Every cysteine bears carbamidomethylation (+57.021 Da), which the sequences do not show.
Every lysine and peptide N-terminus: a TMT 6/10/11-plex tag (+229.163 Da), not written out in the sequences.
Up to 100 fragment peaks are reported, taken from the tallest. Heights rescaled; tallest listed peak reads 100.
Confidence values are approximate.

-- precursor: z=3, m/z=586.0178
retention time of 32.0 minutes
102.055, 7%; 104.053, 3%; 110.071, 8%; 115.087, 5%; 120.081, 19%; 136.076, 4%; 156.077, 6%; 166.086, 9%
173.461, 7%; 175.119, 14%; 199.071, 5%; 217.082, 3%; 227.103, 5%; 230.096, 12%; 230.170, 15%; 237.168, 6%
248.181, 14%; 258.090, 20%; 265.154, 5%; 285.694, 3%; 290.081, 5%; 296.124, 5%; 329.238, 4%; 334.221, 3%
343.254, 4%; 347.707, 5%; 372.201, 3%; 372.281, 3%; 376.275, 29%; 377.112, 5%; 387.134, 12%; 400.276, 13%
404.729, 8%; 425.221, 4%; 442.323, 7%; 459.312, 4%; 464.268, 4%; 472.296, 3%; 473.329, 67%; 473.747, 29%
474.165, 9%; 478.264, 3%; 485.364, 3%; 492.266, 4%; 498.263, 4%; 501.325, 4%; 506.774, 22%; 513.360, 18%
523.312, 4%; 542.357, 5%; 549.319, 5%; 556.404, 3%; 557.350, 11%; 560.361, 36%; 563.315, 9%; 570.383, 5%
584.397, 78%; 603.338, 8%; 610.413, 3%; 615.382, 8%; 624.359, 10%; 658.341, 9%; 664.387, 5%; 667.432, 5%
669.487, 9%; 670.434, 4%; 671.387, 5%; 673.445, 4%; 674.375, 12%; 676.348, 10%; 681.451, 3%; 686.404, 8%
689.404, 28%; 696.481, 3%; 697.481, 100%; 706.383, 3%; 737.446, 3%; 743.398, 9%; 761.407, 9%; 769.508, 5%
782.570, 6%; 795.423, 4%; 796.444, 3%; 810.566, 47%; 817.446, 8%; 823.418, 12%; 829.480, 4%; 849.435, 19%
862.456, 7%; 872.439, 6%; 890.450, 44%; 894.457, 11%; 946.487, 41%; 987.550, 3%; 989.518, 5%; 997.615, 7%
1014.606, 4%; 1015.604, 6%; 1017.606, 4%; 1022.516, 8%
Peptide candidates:
1. GLIALLPCESPK, very strong
Mods: only the fixed ones
Precursor mass error: -3.1 ppm
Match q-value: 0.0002
Protein: Armadillo-like helical domain containing protein 1 (ARMH1, Q6PIY5)
Observed mass: 1755.032 Da
Residues the ladder does not order: G1-L2
Fragment assignments: 376.275 = y1, 473.329 = y2, 237.168 = y2++, 560.361 = y3, 689.404 = y4, 849.435 = y5, 425.221 = y5++, 946.487 = y6, 473.747 = y6++, 400.276 = b2, 513.360 = b3, 584.397 = b4, 697.481 = b5, 810.566 = b6, 671.387 = y4-H2O, 372.281 = a2, 485.364 = a3, 556.404 = a4, 669.487 = a5, 782.570 = a6, 199.071 = int. ES-H2O, 217.082 = int. ES, 230.096 = int. PC-CO, 258.090 = int. PC, 290.081 = int. CE, 377.112 = int. CES, 387.134 = int. PCE, 474.165 = int. PCES, 102.055 = imm. E, 230.170 = whole tag

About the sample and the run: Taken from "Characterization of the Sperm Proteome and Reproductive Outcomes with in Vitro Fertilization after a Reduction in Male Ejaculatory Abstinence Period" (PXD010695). The sample analysed here came from Homo sapiens. The protease used was trypsin. Acquired on Orbitrap Fusion with HCD.